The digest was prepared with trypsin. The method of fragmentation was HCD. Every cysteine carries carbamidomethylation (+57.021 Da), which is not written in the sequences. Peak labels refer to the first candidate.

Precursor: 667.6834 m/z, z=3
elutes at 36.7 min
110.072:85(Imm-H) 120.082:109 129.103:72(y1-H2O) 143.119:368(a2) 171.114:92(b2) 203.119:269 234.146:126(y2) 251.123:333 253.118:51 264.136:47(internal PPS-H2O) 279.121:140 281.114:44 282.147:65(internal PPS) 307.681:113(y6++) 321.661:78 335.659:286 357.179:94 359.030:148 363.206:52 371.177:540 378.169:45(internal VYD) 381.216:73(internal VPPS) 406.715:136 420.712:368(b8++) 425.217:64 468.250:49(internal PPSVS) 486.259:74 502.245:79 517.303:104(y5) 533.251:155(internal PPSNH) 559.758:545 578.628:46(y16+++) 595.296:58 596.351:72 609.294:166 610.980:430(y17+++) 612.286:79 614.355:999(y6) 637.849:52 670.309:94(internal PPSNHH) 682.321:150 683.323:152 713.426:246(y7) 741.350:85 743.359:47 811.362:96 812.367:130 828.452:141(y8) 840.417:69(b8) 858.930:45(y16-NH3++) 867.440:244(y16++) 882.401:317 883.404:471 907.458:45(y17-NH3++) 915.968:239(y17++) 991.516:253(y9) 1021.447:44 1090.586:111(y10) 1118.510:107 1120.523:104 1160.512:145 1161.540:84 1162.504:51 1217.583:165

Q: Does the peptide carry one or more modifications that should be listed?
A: No, none.

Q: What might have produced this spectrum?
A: {"GLPPSNHHAVYDVPPSVSK": "99%"}